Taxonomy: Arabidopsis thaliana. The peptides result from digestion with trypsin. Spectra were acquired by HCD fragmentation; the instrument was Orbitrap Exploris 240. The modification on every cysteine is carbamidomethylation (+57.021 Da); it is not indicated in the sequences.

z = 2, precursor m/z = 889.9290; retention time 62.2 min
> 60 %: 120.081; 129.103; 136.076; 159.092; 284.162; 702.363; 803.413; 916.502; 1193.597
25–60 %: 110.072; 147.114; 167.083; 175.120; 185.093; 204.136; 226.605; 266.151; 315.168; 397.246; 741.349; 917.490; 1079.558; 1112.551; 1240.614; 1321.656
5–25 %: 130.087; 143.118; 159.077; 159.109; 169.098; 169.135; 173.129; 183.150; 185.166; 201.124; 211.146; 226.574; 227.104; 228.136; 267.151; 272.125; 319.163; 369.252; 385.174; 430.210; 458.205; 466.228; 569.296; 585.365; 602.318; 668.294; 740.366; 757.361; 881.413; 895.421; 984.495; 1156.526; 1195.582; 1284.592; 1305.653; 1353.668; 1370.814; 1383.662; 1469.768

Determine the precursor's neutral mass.
1777.843 Da, found by subtracting 1.00728 from the m/z and multiplying the difference by 2.

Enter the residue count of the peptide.
A total of 15 residues.

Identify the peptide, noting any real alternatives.
VGDWQNYLTPEMVAR, 0.99

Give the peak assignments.
159.092,imm(W)
702.363,y6
129.103,a2
916.502,y8
803.413,y7
1193.597,y10
136.076,imm(Y)
1079.558,y9
175.120,y1
1321.656,y11
458.205,b4
430.210,a4
272.125,b3
881.413,parent-NH3++

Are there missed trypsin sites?
There are none.